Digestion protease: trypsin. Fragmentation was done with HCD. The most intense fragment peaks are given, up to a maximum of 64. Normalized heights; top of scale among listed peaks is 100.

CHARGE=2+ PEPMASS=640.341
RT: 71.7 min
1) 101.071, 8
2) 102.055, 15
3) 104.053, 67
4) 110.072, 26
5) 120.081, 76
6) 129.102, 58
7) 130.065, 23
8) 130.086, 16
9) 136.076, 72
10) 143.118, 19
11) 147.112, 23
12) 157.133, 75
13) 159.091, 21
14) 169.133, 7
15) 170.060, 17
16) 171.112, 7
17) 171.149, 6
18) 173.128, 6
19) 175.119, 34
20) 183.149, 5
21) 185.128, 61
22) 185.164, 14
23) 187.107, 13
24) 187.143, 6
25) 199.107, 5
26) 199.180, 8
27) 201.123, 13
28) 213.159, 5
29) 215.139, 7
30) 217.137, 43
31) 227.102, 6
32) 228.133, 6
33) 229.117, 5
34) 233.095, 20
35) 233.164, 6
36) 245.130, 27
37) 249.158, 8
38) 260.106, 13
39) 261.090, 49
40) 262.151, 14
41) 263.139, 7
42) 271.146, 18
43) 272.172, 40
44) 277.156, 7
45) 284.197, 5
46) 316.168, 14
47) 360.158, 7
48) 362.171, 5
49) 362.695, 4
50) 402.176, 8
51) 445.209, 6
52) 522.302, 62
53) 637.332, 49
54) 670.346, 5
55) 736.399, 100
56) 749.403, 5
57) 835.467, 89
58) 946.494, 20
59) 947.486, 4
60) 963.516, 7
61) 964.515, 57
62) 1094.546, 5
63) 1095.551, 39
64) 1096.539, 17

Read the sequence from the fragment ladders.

A neutral mass of 1278.667 Da follows from the precursor at m/z 640.341 with charge 2+.

y series from the C-terminal end, starting value H2O + H+ (19.018):
y1 175.119: +156.101 = R
y2 262.151: +87.032 = S
y4 522.302: +260.151 = perhaps F + L/I (order unknown)
y5 637.332: +115.030 = D
y6 736.399: +99.067 = V
y7 835.467: +99.068 = V
y8 964.515: +129.048 = perhaps E
y9 1095.551: +131.036 = M
Step from the final y ion to the whole peptide (MH+): 184.12 = perhaps A + L/I (order unknown)

b ladder from the N-terminus, baseline proton = 1.007:
b2 185.128: +184.121 = perhaps A + L/I (order unknown)
b3 316.168: +131.040 = M
b4 445.209: +129.041 = perhaps E

Partial sequence: [184.121 Da]M[129.041 Da]VVD[260.151 Da]SR.

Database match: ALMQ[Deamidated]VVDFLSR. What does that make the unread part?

The gap of 184.121 is AL, calculated 184.121.
The gap of 129.041 is Q[Deamidated], calculated 129.043.
The gap of 260.151 is FL, calculated 260.152.
Peptide mass: 1278.664 Da (calculated).

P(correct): 99%
Peak identities: 104.053 is imm(M), 120.081 is imm(F), 157.133 is a2, 173.128 is LS-CO internal, 175.119 is y1, 185.128 is b2, 201.123 is LS internal, 217.137 is LM-CO internal, 229.117 is Q[Deamidated]V internal, 233.095 is MQ[Deamidated]-CO internal, 245.130 is LM internal, 261.090 is MQ[Deamidated] internal, 262.151 is y2, 316.168 is b3, 360.158 is MQ[Deamidated]V internal, 362.171 is VDF internal, 445.209 is b4, 522.302 is y4, 637.332 is y5, 736.399 is y6, 835.467 is y7, 946.494 is y8-H2O, 947.486 is y8-NH3, 964.515 is y8, 1095.551 is y9